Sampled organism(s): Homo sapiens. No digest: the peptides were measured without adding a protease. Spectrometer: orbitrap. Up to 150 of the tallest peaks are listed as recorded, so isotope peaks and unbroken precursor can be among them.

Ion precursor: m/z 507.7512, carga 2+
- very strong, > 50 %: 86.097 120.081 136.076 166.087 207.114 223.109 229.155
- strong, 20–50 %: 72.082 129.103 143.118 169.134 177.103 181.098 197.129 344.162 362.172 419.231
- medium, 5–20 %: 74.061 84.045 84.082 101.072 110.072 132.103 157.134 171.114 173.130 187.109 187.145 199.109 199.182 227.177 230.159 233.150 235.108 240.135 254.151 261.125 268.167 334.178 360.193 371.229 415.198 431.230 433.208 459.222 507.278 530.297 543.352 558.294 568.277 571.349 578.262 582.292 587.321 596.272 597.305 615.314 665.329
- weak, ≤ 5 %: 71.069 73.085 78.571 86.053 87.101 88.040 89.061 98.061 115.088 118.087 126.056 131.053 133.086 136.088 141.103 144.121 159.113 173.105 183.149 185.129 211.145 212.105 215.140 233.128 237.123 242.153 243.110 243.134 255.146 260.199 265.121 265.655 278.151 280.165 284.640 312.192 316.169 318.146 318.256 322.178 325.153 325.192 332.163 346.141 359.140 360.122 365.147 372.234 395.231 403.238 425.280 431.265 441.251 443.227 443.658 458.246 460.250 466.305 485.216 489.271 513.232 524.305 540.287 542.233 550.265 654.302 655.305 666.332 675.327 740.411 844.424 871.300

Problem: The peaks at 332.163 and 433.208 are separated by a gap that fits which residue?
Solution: The step is 101.045; threonine (T) has residue mass 101.048 and matches it.

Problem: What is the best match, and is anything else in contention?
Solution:
- AYPTYPVGF: 99%

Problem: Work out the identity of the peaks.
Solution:
72.082 → immonium V
73.085 → immonium V isotope
74.061 → immonium T
120.081 → immonium F
136.076 → immonium Y
166.087 → y(1)
207.114 → a(2)
223.109 → y(2)
235.108 → b(2)
254.151 → int(PVG)
322.178 → y(3)
332.163 → b(3)
344.162 → int(YPT-H2O)
360.193 → int(YPV)
362.172 → int(YPT)
415.198 → b(4)-H2O
419.231 → y(4)
433.208 → b(4)
459.222 → int(PTYP)
558.294 → int(PTYPV)
568.277 → a(5)
578.262 → b(5)-H2O
582.292 → y(5)
596.272 → b(5)
615.314 → int(PTYPVG)
665.329 → y(6)-H2O
666.332 → y(6)-H2O isotope
675.327 → b(6)-H2O